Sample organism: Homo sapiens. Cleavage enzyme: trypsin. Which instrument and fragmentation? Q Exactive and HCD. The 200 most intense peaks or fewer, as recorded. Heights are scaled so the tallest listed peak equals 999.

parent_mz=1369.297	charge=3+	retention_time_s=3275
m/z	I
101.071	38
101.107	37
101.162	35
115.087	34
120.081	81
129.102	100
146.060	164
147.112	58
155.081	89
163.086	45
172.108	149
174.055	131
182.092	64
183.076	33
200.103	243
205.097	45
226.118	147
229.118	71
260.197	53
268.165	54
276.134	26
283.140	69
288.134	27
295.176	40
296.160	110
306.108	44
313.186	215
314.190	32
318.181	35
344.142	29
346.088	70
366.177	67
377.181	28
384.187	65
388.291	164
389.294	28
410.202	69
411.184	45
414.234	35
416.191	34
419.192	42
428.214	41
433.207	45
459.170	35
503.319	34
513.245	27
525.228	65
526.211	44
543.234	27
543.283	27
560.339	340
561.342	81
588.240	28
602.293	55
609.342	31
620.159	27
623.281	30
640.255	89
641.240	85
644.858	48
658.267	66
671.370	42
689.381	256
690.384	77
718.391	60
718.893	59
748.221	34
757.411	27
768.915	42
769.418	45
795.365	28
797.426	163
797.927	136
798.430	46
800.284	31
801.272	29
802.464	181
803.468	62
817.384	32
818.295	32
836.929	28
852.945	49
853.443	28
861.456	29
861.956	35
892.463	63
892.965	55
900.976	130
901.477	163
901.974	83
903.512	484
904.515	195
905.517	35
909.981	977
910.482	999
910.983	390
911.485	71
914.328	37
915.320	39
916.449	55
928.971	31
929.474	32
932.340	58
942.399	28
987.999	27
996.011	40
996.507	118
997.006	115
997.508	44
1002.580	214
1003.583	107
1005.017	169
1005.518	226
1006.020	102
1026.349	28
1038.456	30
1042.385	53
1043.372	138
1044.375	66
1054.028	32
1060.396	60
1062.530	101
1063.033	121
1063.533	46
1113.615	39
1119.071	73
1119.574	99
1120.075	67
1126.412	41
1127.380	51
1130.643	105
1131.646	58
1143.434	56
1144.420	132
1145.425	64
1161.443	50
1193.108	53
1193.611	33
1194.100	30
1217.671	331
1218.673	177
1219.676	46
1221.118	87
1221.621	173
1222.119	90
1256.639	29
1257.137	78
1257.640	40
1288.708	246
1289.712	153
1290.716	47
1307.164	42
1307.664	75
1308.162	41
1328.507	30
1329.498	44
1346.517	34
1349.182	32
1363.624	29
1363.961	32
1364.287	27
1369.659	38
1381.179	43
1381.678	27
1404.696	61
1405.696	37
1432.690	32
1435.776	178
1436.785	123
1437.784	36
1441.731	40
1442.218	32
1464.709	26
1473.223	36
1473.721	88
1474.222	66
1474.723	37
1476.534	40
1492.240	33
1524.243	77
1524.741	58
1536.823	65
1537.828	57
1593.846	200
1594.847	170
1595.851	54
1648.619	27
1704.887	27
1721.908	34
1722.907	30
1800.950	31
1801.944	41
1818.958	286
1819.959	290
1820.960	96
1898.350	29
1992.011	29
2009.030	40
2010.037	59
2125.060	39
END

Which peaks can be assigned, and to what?
147.112 y1, 260.197 y2, 388.291 y3, 503.319 y4, 560.339 y5, 689.381 y6, 802.464 y7, 903.512 y8, 1002.580 y9, 1130.643 y10, 1217.671 y11, 609.342 y11^2, 1288.708 y12, 644.858 y12^2, 1435.776 y13, 718.391 y13^2, 1536.823 y14, 768.915 y14^2, 1593.846 y15, 797.426 y15^2, 1721.908 y16, 861.456 y16^2, 1818.958 y17, 909.981 y17^2, 2009.030 y18, 1005.017 y18^2, 1062.530 y19^2, 1119.071 y20^2, 1221.118 y22^2, 1256.639 y23^2, 1307.164 y24^2, 1473.223 y27^2, 200.103 b2, 313.186 b3, 428.214 b4, 543.234 b5, 658.267 b6, 818.295 b7, 932.340 b8, 1060.396 b9, 1161.443 b10, 1346.517 b12, 129.102 y1-H2O, 671.370 y6-H2O, 1113.615 y10-NH3, 1704.887 y16-NH3, 852.945 y16-NH3^2, 1800.950 y17-H2O, 1801.944 y17-NH3, 900.976 y17-H2O^2, 1992.011 y18-NH3, 996.011 y18-H2O^2, 996.507 y18-NH3^2, 1464.709 y27-NH3^2, 182.092 b2-H2O, 183.076 b2-NH3, 295.176 b3-H2O, 296.160 b3-NH3, 410.202 b4-H2O, 411.184 b4-NH3, 525.228 b5-H2O, 526.211 b5-NH3, 640.255 b6-H2O, 641.240 b6-NH3, 800.284 b7-H2O, 801.272 b7-NH3, 914.328 b8-H2O, 915.320 b8-NH3, 1042.385 b9-H2O, 1043.372 b9-NH3, 1143.434 b10-H2O, 1144.420 b10-NH3, 1328.507 b12-H2O, 1329.498 b12-NH3, 1476.534 b13-NH3, 1648.619 b15-NH3, 101.071 a1, 172.108 a2, 1363.624 precursor-NH3^3, 205.097 int(GF), 226.118 int(PQ), 229.118 int(ID), 276.134 int(AGF), 283.140 int(PQG), 288.134 int(W[Trp->Kynurenin]P), 306.108 int(DW[Trp->Kynurenin]), 318.181 int(GFL), 344.142 int(IDD), 346.088 int(DDD), 377.181 int(TAGF), 384.187 int(PQGT), 414.234 int(GDKL), 416.191 int(W[Trp->Kynurenin]PQ), 419.192 int(LDW[Trp->Kynurenin]), 433.207 int(GFLD), 459.170 int(IDDD), 602.293 int(PQGTFA), 101.107 K immonium, 120.081 F immonium, 314.190 b3 iso1, 389.294 y3 iso1, 561.342 y5 iso1, 690.384 y6 iso1, 718.893 y13^2 iso1, 769.418 y14^2 iso1, 797.927 y15^2 iso1, 798.430 y15^2 iso2, 803.468 y7 iso1, 853.443 y16-NH3^2 iso1, 861.956 y16^2 iso1, 901.477 y17-H2O^2 iso1, 901.974 y17-H2O^2 iso2, 904.515 y8 iso1, 905.517 y8 iso2, 910.482 y17^2 iso1, 910.983 y17^2 iso2, 911.485 y17^2 iso3, 997.006 y18-NH3^2 iso1, 997.508 y18-NH3^2 iso2, 1003.583 y9 iso1, 1005.518 y18^2 iso1, 1006.020 y18^2 iso2, 1044.375 b9-NH3 iso1, 1063.033 y19^2 iso1, 1063.533 y19^2 iso2, 1119.574 y20^2 iso1, 1120.075 y20^2 iso2, 1131.646 y10 iso1, 1145.425 b10-NH3 iso1, 1218.673 y11 iso1, 1219.676 y11 iso2, 1221.621 y22^2 iso1, 1222.119 y22^2 iso2, 1257.137 y23^2 iso1, 1257.640 y23^2 iso2, 1289.712 y12 iso1, 1290.716 y12 iso2, 1307.664 y24^2 iso1, 1308.162 y24^2 iso2, 1363.961 precursor-NH3^3 iso1, 1364.287 precursor-NH3^3 iso2, 1436.785 y13 iso1, 1437.784 y13 iso2, 1473.721 y27^2 iso1, 1474.222 y27^2 iso2, 1474.723 y27^2 iso3, 1537.828 y14 iso1, 1594.847 y15 iso1, 1595.851 y15 iso2, 1722.907 y16 iso1, 1819.959 y17 iso1, 1820.960 y17 iso2, 2010.037 y18 iso1

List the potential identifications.
QAIDDDC[Carbamidomethyl]NQTGQM[Oxidation]TAGFLDW[Trp->Kynurenin]PQGTFASQVTLEGDKLK
Probability correct: 90%
Next best: none

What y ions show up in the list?
y1, y2, y3, y4, y5, y6, y7, y8, y9, y10, y11, y12, y13, y14, y15, y16, y17, y18, y19, y20, y22, y23, y24 and y27.

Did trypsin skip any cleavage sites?
1 missed, following K35.

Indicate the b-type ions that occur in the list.
b2, b3, b4, b5, b6, b7, b8, b9, b10 and b12.

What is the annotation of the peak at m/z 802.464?
Peak m/z 802.464 -> y7: the last 7 residues (LEGDKLK), charge 1+.